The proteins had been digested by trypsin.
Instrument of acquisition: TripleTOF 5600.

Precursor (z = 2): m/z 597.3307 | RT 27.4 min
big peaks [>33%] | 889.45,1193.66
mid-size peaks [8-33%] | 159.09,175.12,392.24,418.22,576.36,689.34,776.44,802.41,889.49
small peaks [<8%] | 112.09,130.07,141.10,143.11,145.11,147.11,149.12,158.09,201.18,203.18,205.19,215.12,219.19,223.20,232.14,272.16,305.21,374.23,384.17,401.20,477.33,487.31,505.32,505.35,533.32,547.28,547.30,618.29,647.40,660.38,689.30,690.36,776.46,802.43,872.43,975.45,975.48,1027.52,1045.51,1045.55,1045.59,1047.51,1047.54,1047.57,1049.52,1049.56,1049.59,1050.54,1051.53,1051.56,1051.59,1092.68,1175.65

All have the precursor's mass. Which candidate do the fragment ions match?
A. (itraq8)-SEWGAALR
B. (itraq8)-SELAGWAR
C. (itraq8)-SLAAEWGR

C, that is, (itraq8)-SLAAEWGR. The matched b and y ions number 3 for A, 3 for B and 11 for C.

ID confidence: 99%
Assignments: 1193.66 precursor, 418.22 y3, 175.12 y1, 776.44 b5, 159.09 immonium W, 392.24 b1, 689.34 y6, 576.36 b3, 647.40 b4, 401.20 y3-NH3, 618.29 y5, 505.32 b2, 802.43 y7, 158.09 y1-NH3, 487.31 b2-H2O, 215.12 y2-NH3, 232.14 y2, 305.21 intact tag, 477.33 a2, 112.09 immonium R-NH3